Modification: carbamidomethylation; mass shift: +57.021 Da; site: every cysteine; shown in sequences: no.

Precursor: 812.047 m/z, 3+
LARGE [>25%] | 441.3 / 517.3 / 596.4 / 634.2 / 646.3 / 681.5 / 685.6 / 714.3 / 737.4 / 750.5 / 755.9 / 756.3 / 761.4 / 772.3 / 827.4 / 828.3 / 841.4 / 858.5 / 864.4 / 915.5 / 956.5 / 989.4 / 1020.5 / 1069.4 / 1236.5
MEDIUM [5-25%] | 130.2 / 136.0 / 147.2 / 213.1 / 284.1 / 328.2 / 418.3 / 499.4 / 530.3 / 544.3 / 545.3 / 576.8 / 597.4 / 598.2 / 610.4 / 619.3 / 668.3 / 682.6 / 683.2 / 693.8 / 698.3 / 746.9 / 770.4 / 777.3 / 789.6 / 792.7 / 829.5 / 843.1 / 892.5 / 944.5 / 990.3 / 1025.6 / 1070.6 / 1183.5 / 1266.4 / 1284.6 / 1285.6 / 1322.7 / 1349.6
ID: TPNHPDDPDYNVLEGSSPPGLGR, probability 0.99
Bonds covered: 11 of 22 | Protein: Peptidase S8 and S53, subtilisin, kexin, sedolisin (Tery_3359, Q10Z63) | Location: 205-227 | Order taken from the database: T1-P5, P8-D9, P19-R23
Ions assigned:
ion	m/z
imm(Y)	136.0
y3-NH3	328.2
y5	499.4
b5-NH3	530.3
b10 2+	576.8
y6	596.4
y6 iso1	597.4
b11 2+ or a6	634.2
b12 2+	683.2
y8	770.4
b7	777.3
y9	827.4
y18 2+	944.5
y10	956.5
b9	989.4
b9 iso1	990.3
y11	1069.4
y11 iso1	1070.6
b11	1266.4

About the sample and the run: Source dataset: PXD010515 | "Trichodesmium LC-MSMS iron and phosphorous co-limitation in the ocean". Organism of origin: Trichodesmium erythraeum IMS101. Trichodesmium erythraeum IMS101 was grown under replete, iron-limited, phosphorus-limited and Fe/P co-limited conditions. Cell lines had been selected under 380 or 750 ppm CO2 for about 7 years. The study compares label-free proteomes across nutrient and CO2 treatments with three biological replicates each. Sample conditions: strain: IMS101. The sample was digested using trypsin. The spectra were recorded on Orbitrap Fusion. MS2 resolution: low (0.5 m/z tolerance).